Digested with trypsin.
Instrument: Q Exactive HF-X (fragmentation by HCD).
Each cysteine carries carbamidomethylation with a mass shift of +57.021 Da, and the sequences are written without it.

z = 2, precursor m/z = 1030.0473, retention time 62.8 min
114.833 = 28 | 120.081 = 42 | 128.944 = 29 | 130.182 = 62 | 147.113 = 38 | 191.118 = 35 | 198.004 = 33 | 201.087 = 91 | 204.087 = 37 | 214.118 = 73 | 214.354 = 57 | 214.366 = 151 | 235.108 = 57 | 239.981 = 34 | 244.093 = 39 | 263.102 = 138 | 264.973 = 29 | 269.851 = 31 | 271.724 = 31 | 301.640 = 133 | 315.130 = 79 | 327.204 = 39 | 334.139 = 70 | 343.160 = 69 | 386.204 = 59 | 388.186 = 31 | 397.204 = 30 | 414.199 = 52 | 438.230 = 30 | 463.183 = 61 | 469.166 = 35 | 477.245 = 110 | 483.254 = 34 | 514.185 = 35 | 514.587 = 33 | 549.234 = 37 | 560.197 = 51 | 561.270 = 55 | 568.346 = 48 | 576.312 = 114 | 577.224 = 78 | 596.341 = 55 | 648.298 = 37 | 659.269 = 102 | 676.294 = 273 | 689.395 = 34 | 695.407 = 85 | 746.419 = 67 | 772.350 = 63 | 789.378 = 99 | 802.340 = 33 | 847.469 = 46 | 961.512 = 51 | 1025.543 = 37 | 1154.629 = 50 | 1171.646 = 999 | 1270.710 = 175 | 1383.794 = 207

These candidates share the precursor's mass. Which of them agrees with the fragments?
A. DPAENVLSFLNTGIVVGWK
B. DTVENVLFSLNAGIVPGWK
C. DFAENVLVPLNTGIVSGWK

C, peptide DFAENVLVPLNTGIVSGWK. b and y ion matches: 1 for A, 1 for B and 16 for C.

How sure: 99%
Fragment annotation:
mz,ion
147.11,y1
477.25,y4
576.31,y5
689.40,y6
746.42,y7
847.47,y8
961.51,y9
1171.65,y11
1270.71,y12
1383.79,y13
263.10,b2
334.14,b3
463.18,b4
577.22,b5
676.29,b6
789.38,b7
1154.63,y11-NH3
560.20,b5-NH3
659.27,b6-NH3
772.35,b7-NH3
235.11,a2
549.23,a5
648.30,a6
201.09,int. AE
214.12,int. NV
244.09,int. EN
315.13,int. AEN
327.20,int. NVL
343.16,int. ENV
386.20,int. LNTG
414.20,int. AENV
483.25,int. PLNTG
596.34,int. PLNTGI
120.08,immonium F